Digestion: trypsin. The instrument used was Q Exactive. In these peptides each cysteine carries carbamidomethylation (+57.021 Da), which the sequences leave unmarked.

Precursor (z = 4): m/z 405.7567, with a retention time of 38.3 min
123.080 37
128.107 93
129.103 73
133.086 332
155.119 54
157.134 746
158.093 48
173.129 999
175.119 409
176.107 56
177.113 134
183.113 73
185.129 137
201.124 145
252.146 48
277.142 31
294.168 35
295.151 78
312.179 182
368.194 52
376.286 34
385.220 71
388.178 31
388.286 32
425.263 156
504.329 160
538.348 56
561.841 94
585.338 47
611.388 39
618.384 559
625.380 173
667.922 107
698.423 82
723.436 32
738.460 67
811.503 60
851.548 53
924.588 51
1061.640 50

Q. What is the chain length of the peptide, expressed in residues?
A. The peptide is 14 residues long.

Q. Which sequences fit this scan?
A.
* ALTVLDRILSLIHR (99%)

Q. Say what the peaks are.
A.
* 157.134 = a(2)
* 158.093 = y(1)-NH3
* 173.129 = TV-CO internal
* 175.119 = y(1)
* 183.113 = TV-H2O internal
* 185.129 = b(2)
* 201.124 = TV internal
* 294.168 = y(2)-H2O
* 295.151 = y(2)-NH3
* 312.179 = y(2)
* 385.220 = LDR internal
* 425.263 = y(3)
* 504.329 = y(8)²⁺
* 538.348 = y(4)
* 561.841 = y(9)²⁺
* 618.384 = y(10)²⁺
* 625.380 = y(5)
* 667.922 = y(11)²⁺
* 738.460 = y(6)
* 851.548 = y(7)

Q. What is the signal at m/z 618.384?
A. m/z 618.384 = y(10)²⁺; the last 10 residues (LDRILSLIHR), charge 2+.

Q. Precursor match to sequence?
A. The calculated m/z is 405.7543, so the error is +5.8 ppm.